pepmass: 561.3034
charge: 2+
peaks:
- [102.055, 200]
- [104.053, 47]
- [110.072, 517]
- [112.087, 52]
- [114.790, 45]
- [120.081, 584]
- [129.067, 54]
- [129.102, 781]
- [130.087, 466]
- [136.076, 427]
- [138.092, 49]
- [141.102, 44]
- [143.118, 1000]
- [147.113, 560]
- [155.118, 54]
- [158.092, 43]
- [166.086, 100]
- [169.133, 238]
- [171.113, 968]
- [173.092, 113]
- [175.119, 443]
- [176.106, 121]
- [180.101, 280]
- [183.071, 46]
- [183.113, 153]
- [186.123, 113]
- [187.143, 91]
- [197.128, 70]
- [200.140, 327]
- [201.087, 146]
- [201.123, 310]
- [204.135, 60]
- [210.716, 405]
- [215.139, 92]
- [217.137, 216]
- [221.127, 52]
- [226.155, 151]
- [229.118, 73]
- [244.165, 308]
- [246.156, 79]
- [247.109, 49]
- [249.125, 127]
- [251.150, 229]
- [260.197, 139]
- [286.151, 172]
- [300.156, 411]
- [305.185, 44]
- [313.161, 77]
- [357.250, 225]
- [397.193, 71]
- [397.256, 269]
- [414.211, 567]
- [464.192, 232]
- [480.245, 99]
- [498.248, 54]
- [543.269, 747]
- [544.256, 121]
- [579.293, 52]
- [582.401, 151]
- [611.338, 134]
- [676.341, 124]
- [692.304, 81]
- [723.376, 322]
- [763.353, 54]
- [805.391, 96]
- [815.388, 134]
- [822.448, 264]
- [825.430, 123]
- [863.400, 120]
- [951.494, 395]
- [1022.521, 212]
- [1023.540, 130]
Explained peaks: y1 +K 147.113; y2 +I 260.197; y3 +H 397.256; y5 +YY 723.376; y6 +V 822.448; y7 +E 951.494; b2 +VA 171.113; b3 +E 300.156; y1-H2O 129.102; y1-NH3 130.087; a2 143.118; int YHI 414.211; int YYH 464.192; imm E 102.055; imm H 110.072; imm Y 136.076
Best candidate: VAEVYYHIK
Chance of being right: 99%
Could also be: -
PTMs: none; Chemical formula: C54H80N12O14; Precursor mass error: +0.5 ppm; Backbone bonds with an ion: 6 of 8; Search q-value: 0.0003; Organism: Bacillus subtilis; Measured neutral mass: 1120.592 Da

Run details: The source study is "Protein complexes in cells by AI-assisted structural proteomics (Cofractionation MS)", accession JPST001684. Taxon: Bacillus subtilis subsp. subtilis str. 168. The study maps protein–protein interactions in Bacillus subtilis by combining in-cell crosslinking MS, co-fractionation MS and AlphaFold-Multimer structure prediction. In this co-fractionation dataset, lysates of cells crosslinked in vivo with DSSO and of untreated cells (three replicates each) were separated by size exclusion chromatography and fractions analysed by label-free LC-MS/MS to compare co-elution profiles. Sample conditions: strain: 168. The peptides come from proteins digested with trypsin. Tandem mass spectra were obtained on Q Exactive.